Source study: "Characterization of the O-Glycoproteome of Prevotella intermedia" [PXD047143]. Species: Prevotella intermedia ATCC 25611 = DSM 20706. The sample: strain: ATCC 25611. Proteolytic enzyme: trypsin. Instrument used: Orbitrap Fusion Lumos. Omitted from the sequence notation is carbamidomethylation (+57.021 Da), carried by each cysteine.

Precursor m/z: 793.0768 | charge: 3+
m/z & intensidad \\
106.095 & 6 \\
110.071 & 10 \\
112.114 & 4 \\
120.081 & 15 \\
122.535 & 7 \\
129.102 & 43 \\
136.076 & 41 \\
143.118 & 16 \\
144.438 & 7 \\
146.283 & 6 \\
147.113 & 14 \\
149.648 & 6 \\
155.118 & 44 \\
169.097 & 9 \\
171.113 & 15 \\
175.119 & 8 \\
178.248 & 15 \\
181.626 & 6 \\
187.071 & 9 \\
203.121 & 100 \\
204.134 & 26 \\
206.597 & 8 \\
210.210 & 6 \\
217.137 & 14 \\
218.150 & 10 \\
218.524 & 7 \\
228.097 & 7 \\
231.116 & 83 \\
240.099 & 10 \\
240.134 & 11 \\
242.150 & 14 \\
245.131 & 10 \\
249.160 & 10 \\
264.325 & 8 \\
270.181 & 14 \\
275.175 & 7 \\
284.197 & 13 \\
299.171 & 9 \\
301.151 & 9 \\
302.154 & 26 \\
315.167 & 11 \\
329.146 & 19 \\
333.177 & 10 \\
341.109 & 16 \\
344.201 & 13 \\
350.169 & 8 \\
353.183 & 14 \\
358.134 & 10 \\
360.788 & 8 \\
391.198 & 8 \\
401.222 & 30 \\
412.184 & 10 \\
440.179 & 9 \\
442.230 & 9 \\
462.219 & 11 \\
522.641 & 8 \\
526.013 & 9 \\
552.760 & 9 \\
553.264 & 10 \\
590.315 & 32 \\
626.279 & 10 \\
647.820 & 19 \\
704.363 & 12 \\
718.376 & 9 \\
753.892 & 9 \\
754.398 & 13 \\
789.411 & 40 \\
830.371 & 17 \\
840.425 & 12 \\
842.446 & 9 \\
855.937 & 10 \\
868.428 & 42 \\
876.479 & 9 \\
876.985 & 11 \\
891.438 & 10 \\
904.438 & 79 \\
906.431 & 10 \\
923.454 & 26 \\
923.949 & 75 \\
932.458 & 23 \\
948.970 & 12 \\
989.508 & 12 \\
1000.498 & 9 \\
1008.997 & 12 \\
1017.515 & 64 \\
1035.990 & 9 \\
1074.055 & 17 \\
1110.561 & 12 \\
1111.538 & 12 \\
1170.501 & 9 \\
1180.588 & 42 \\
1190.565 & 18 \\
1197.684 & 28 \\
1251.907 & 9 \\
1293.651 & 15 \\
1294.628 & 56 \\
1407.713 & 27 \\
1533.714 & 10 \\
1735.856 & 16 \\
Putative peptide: VMLGIQGGDVLNYIN(+0.98)AQKEEGK
Probability correct: 99%
Modified residues: deamidation on N15 | Theoretical neutral mass: 2376.1995 Da | Bonds covered: 18 of 21 | Residues the ladder does not order: V1-M2, G7-D9
Assignments:
y1	147.113
y2	204.134
y3	333.177
y4	462.219
y5	590.315
y6	718.376
y7	789.411
y8	904.438
y9	1017.515
y10	1180.588
y11	1294.628
y11^2	647.820
y12	1407.713
y12^2	704.363
y13^2	753.892
y16	1735.856
y16^2	868.428
y17^2	932.458
y20^2	1074.055
b2	231.116
b3	344.201
b4	401.222
y1-H2O	129.102
y3-H2O	315.167
y9-NH3	1000.498
y17-H2O^2	923.454
y17-NH3^2	923.949
y19-NH3^2	1008.997
a2	203.121
int LG-CO	143.118
int LG	171.113
int N(+0.98)A	187.071
int ML-CO	217.137
int IQ	242.150
int ML	245.131
int LGI	284.197
int GIQ	299.171
int MLG	302.154
int GGDV	329.146
int QGGD	358.134
int LNY	391.198
int DVLN	442.230
Y immonium	136.076
y13^2 M+1	754.398